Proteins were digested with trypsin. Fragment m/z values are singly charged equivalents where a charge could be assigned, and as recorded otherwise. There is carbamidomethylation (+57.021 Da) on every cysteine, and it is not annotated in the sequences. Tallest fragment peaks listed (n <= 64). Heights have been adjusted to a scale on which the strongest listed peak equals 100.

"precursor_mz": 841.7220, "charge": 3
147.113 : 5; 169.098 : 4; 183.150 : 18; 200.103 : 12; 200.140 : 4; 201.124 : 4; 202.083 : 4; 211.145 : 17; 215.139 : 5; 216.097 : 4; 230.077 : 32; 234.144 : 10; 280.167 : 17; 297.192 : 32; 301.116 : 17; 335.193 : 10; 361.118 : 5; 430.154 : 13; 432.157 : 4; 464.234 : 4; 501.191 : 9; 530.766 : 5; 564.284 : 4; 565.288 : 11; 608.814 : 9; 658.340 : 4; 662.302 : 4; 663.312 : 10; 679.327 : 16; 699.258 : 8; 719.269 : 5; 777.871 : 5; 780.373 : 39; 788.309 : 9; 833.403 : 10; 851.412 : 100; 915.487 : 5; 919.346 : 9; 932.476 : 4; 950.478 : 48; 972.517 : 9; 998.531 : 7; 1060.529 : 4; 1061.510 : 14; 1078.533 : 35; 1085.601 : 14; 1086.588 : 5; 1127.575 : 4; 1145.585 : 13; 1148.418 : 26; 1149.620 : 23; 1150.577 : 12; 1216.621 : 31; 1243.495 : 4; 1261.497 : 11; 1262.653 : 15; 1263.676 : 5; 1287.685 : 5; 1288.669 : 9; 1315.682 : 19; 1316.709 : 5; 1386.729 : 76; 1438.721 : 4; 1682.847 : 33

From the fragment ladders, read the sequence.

For the precursor at m/z 841.7220 in charge state 3+, the neutral mass is 2522.144 Da.

Starting from water plus a proton (19.018), the y series reads from the C-terminus:
y1 147.113: +128.095 = K
y2 234.144: +87.031 = S
y3 335.193: +101.049 = T
y4 464.234: +129.041 = E
y5 565.288: +101.054 = T
y6 679.327: +114.039 = N
y7 780.373: +101.046 = T
y8 851.412: +71.039 = A
y9 950.478: +99.066 = V
y10 1078.533: +128.055 = Q
y12 1262.653: +184.120 = possibly A + L/I
From the last y ion up to MH+: 1260.50 = a gap that this step does not resolve

b series (read from the N-terminus; start 1.007, a proton):
b2 230.077: +229.070 = possibly D + N
b3 301.116: +71.039 = A
b4 430.154: +129.038 = E
b5 501.191: +71.037 = A
b 788.309: +287.118 = possibly T + W
b 919.346: +131.037 = M
b 1148.418: +229.072 = possibly D + N
b 1261.497: +113.079 = L/I

From these steps alone: {229.070}AEA{287.118}M{229.072}L{184.120}QVATNTETSK. L stands for leucine or isoleucine, which have the same mass.

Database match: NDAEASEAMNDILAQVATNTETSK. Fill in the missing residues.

229.070: ND, 229.070 by calculation
287.118: SEA, 287.112 by calculation
229.072: ND, 229.070 by calculation
184.120: LA, 184.121 by calculation
Calculated mass 2522.144 Da; observed 2522.144 Da.

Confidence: secure, 99%
Peak labels:
147.113	y_1
200.103	int AQ
202.083	a_2
216.097	int TN
230.077	b_2
234.144	y_2
301.116	b_3
335.193	y_3
361.118	int MND
430.154	b_4
432.157	int AMND
464.234	y_4
501.191	b_5
530.766	y_10-H2O^2+
565.288	y_5
662.302	y_6-NH3
679.327	y_6
699.258	b_7-H2O
780.373	y_7
788.309	b_8
833.403	y_8-H2O
851.412	y_8
919.346	b_9
932.476	y_9-H2O
950.478	y_9
1060.529	y_10-H2O
1061.510	y_10-NH3
1078.533	y_10
1148.418	b_11
1243.495	b_12-H2O
1261.497	b_12
1262.653	y_12